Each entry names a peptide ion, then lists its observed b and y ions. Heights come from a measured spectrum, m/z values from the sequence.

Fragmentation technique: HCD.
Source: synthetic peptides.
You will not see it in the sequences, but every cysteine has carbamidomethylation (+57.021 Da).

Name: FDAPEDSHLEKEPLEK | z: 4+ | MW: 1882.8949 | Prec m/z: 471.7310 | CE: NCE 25
147.113  54 = y1
243.650  22 = y4++
263.103  206 = b2
276.155  11 = y2
334.140  43 = b3
403.887  43 = y10+++
486.292  65 = y4
493.282  11 = y8++
517.595  999 = y13+++
541.274  293 = y14+++
561.811  22 = y9++
579.616  22 = y15+++
605.327  22 = y10++
662.841  54 = y11++
727.362  152 = y12++
775.888  195 = y13++
985.556  11 = y8

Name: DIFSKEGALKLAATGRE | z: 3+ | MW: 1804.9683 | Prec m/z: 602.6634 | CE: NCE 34
148.060  40 = y1
229.118  320 = b2
359.198  20 = y7++
361.183  70 = y3
376.187  70 = b3
423.246  90 = y8++
462.231  180 = y4
463.219  60 = b4
479.788  20 = y9++
533.268  480 = y5
543.817  70 = y11++
591.314  20 = b5
601.843  60 = b11++
604.305  999 = y6
608.338  150 = y12++
637.361  20 = b12++
672.386  180 = y13++
672.880  130 = b13++
715.902  420 = y14++
717.389  789 = y7
720.356  30 = b6
777.378  20 = b7
789.436  549 = y15++
845.484  150 = y8
848.415  60 = b8
958.568  50 = y9
961.499  60 = b9
1029.605  10 = y10
1086.627  70 = y11
1089.594  20 = b10
1215.669  30 = y12

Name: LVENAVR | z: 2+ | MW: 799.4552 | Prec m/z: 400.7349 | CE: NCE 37
175.119  440 = y1
213.160  110 = b2
274.187  70 = y2
345.224  90 = y3
459.267  380 = y4
588.310  999 = y5
687.378  320 = y6

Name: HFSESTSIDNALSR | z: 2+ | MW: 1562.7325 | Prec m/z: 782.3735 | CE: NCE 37
175.119  200 = y1
262.151  60 = y2
285.135  999 = b2
372.167  60 = b3
375.235  40 = y3
446.272  60 = y4
501.209  60 = b4
560.315  709 = y5
588.241  20 = b5
675.342  120 = y6
788.426  70 = y7
875.458  160 = y8
976.506  130 = y9
1004.432  20 = b9
1063.538  270 = y10
1189.512  20 = b11
1192.580  160 = y11
1279.612  729 = y12
1426.681  340 = y13

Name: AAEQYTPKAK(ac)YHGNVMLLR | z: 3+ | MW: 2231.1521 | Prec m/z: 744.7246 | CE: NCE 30
143.081  280 = b2
175.119  180 = y1
272.124  100 = b3
400.183  110 = b4
401.287  30 = y3
470.263  140 = y8++
563.246  40 = b5
636.848  30 = y10++
664.294  30 = b6
672.366  130 = y11++
736.414  180 = y12++
784.940  999 = y13++
802.460  370 = y7
835.464  579 = y14++
850.923  40 = b15++
916.996  350 = y15++
939.519  250 = y8
981.025  50 = y16++
1045.546  110 = y17++
1102.583  120 = y9
1272.688  50 = y10

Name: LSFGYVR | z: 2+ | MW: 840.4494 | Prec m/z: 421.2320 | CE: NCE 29
175.119  130 = y1
201.123  190 = b2
274.187  40 = y2
321.174  60 = y5++
437.251  100 = y3
494.272  649 = y4
641.341  999 = y5
728.373  979 = y6

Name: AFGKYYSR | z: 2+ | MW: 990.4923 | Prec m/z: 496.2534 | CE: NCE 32
175.119  150 = y1
219.113  130 = b2
262.151  60 = y2
276.134  30 = b3
358.690  90 = y5++
387.201  300 = y6++
425.214  260 = y3
460.735  360 = y7++
567.293  40 = b5
588.278  899 = y4
716.373  140 = y5
773.394  999 = y6
920.462  60 = y7

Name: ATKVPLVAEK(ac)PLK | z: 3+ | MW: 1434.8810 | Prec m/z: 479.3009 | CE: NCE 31
147.113  140 = y1
173.092  70 = b2
249.158  100 = b5++
260.197  50 = y2
264.181  10 = y4++
301.187  70 = b3
305.700  30 = b6++
328.703  10 = y5++
355.234  20 = b7++
357.250  769 = y3
364.221  80 = y6++
400.255  350 = b4
413.755  20 = y7++
497.308  210 = b5
518.824  30 = y9++
527.355  370 = y4
568.358  20 = y10++
610.392  759 = b6
656.398  340 = y5
709.461  120 = b7
727.435  999 = y6
780.498  20 = b8
826.503  260 = y7
939.587  20 = y8
1036.640  50 = y9

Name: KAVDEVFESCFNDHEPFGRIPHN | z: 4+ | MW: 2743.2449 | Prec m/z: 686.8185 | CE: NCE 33
133.061  428 = y1
200.139  133 = b2
270.120  184 = y2
299.208  204 = b3
321.676  10 = b6++
367.172  551 = y3
395.211  31 = b7++
401.872  51 = y10+++
414.235  214 = b4
440.214  20 = y11+++
459.732  41 = b8++
469.254  194 = y8++
478.229  10 = y12+++
480.257  61 = y4
503.248  31 = b9++
527.252  92 = y13+++
533.775  41 = y9++
543.277  500 = b5
580.595  71 = y14+++
602.305  214 = y10++
609.606  102 = y15+++
642.346  999 = b6
652.620  20 = y16+++
659.818  133 = y11++
693.379  133 = y6
701.643  51 = y17+++
716.839  194 = y12++
755.672  31 = b19+++
789.414  336 = b7
790.374  357 = y13++
840.448  41 = y7
870.389  163 = y14++
871.404  112 = b22+++
904.383  51 = b15++
913.905  377 = y15++
918.457  143 = b8
937.500  622 = y8
978.426  214 = y16++
1005.489  41 = b9
1051.960  143 = y17++
1066.543  92 = y9
1101.495  41 = y18++
1165.519  31 = b10
1203.602  51 = y10

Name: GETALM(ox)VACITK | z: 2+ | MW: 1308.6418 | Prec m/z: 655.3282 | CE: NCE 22
147.113  187 = y1
187.071  187 = b2
248.160  312 = y2
288.119  250 = b3
359.156  250 = b4
361.245  125 = y3
472.240  250 = b5
476.254  250 = y8++
511.772  125 = y9++
521.275  500 = y4
562.296  874 = y10++
592.312  500 = y5
619.276  187 = b6
691.381  500 = y6
718.344  187 = b7
789.381  250 = b8
838.416  999 = y7
949.412  62 = b9
951.500  749 = y8
1022.537  312 = y9
1062.496  125 = b10
1123.585  187 = y10
1163.543  187 = b11

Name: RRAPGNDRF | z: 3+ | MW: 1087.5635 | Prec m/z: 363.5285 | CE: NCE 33
157.108  508 = b2++
166.086  135 = y1
192.627  68 = b3++
241.153  34 = b4++
269.664  68 = b5++
322.187  643 = y2
326.686  254 = b6++
353.169  135 = y6++
384.199  999 = b7++
437.214  237 = y3
466.738  34 = y8++
538.321  51 = b5
551.257  423 = y4
608.279  779 = y5
652.364  34 = b6
705.331  356 = y6
767.391  51 = b7
776.369  119 = y7